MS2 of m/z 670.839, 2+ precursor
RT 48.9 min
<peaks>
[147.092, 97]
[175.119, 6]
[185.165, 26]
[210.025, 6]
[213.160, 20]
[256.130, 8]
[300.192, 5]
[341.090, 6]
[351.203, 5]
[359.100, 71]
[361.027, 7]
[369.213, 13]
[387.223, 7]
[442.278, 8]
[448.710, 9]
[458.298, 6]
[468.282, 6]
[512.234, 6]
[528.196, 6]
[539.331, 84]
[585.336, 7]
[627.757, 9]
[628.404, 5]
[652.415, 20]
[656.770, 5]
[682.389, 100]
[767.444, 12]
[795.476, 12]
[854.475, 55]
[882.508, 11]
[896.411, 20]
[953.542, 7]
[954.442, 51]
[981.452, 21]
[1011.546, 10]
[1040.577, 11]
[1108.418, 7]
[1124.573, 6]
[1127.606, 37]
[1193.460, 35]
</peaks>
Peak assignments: 175.119 is y1; 585.336 is y5; 682.389 is y6; 795.476 is y7; 882.508 is y8; 1011.546 is y9; 528.196 is b5-H2O
Putative peptide: EAEESLPPALER
Match probability: 99%
Other possibilities: -
Modifications: none; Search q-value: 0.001; Residues the ladder does not order: E1-E3, P8-E11

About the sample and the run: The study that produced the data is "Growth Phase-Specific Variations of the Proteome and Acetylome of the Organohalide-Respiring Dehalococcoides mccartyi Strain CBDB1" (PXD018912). The biological source of the sample is Dehalococcoides mccartyi CBDB1. Experimental condition: strain: CBDB1; material: cells; medium: carbonate-buffered synthetic medium with acetate, hydrogen and 1,2,3-trichlorobenzene. Peptides were generated by digestion with trypsin.